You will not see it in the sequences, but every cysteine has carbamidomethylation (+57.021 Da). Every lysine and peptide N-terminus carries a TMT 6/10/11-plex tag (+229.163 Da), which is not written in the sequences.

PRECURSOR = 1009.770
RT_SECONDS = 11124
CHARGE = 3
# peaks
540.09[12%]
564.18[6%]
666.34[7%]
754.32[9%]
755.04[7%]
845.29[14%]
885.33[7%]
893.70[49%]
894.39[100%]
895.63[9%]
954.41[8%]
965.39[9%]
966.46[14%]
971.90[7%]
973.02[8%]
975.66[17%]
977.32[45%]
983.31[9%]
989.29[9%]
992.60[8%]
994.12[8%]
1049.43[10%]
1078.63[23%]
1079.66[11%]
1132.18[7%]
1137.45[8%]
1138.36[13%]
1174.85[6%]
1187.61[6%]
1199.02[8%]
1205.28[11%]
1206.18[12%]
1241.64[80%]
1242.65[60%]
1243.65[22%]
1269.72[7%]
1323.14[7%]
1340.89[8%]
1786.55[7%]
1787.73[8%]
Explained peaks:
- y4, 564.18
- y7 +DWT, 966.46
- y13++, 845.29
- y14 +P, 1786.55
- y14++, 893.70
- y15++ +Y, 975.66
- y18++ +PNL, 1137.45
- b4, 754.32
- b6 +PN, 965.39
- b7 +L, 1078.63
- b7++, 540.09
- b8 +Y, 1241.64
- y16-H3PO4++, 983.31
- precursor-H3PO4+++, 977.32
- b7 iso1, 1079.66
- b8 iso1, 1242.65
- y14 iso1, 1787.73
Potential peptides: {"YTPYPNLYPDQS(+79.97)PSEDWTMEER": "75%", "YTPYPNLYPDQSPS(+79.97)EDWTMEER": "10%"}
Localization is not certain.

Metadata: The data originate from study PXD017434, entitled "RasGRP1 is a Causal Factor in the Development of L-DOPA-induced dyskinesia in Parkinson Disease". Source species: Mus musculus. Sample details: material: striatum; treatment: L-DOPA; extract: phosphopeptide enrichment (Fe-NTA). The proteins underwent trypsin digestion. Instrument used: Orbitrap Fusion. Fragmentation used: CID. Fragment tolerance: 0.5 m/z.